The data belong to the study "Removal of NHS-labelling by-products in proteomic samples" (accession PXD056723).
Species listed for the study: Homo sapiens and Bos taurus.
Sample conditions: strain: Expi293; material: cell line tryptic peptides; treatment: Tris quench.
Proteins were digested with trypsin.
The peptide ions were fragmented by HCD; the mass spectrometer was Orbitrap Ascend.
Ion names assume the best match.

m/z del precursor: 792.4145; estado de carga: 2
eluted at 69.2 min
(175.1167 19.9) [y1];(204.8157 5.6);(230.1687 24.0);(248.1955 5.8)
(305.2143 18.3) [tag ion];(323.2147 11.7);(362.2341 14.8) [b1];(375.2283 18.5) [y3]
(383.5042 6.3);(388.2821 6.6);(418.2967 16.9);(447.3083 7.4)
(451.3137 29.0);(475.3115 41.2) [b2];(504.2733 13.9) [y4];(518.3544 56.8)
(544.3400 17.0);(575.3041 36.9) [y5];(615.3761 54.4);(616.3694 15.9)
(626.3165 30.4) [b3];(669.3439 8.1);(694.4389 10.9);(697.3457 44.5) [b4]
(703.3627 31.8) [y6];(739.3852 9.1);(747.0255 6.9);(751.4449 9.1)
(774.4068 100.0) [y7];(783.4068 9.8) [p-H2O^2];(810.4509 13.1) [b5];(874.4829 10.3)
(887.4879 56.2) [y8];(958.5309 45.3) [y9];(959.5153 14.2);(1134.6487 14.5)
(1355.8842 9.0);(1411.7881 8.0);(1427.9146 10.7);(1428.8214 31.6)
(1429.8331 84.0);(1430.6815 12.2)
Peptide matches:
1) (+304.21)-GLC(+47.98)AIAQAESLR, probability 90%
Formula: C59[13C]7H115N17[15N]2O23S | Precursor mass error: -10.4 ppm | Bond coverage: 10 of 11 | Order taken from the database: S10-L11